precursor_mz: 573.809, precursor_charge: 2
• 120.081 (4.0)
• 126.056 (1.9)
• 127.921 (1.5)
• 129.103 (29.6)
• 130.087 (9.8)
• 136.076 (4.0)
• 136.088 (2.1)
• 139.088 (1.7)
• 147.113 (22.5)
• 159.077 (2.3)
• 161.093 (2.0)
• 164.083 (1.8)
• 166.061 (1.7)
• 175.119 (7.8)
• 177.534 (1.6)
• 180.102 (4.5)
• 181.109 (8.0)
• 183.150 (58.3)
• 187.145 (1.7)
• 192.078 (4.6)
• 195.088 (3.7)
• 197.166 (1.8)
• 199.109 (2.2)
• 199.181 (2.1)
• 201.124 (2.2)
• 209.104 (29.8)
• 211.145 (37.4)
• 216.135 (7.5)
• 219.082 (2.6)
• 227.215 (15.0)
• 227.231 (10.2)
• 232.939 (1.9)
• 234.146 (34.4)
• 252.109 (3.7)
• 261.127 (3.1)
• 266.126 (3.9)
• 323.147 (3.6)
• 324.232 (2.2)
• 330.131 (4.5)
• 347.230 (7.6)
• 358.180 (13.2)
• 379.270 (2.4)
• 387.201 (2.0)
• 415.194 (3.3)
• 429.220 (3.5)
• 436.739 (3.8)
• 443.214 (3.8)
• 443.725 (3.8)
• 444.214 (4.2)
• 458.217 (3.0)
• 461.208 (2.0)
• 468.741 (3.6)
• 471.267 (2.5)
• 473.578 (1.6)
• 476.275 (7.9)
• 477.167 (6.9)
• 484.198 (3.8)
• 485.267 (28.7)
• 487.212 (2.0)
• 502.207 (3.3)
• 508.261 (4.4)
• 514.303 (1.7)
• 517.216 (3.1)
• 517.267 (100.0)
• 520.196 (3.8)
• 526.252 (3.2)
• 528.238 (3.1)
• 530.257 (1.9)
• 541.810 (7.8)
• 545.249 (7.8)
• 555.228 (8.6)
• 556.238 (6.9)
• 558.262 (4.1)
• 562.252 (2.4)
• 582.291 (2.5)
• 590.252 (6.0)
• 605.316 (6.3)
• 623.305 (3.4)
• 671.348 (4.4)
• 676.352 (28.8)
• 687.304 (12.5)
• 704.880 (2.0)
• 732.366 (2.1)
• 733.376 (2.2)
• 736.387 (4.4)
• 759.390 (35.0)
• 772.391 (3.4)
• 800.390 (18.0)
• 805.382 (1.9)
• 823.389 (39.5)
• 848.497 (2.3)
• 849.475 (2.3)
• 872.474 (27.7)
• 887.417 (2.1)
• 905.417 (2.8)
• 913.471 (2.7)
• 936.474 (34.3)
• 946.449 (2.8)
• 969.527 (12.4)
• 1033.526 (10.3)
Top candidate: LPLM[Oxidation]AEEISK (prob. 99%)
Modified residues: oxidation on M4 | Matched intensity: 74% | Source protein: Flotillin (flot1b, Q6TH07) | Measured neutral mass: 1145.603 Da
Peak identities: 129.103 = y1-H2O, 130.087 = y1-NH3, 147.113 = y1, 183.150 = a2, 201.124 = IS internal, 211.145 = b2, 216.135 = y2-H2O, 219.082 = M[Oxidation]A internal, 234.146 = y2, 261.127 = LM[Oxidation] internal, 324.232 = b3, 330.131 = AEE internal, 347.230 = y3, 358.180 = PLM[Oxidation] internal, 429.220 = PLM[Oxidation]A internal, 436.739 = y8-CH4SO²⁺, 443.214 = AEEI internal, 461.208 = LM[Oxidation]AE internal, 468.741 = y8²⁺, 471.267 = b4, 476.275 = y4, 477.167 = M[Oxidation]AEE internal, 485.267 = y9-CH4SO²⁺, 508.261 = y9-H2O²⁺, 517.267 = y9²⁺, 541.810 = precursor-CH4SO²⁺, 558.262 = PLM[Oxidation]AE internal, 605.316 = y5, 671.348 = b6, 676.352 = y6, 687.304 = PLM[Oxidation]AEE internal, 736.387 = b7-CH4SO, 759.390 = y7-CH4SO, 772.391 = a7, 800.390 = b7, 805.382 = y7-H2O, 823.389 = y7, 849.475 = b8-CH4SO, 872.474 = y8-CH4SO, 913.471 = b8, 936.474 = y8, 969.527 = y9-CH4SO, 1033.526 = y9

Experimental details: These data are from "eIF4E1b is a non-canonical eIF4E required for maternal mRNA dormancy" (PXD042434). The specimen is from Danio rerio. Digest: trypsin. Fragmentation technique: HCD.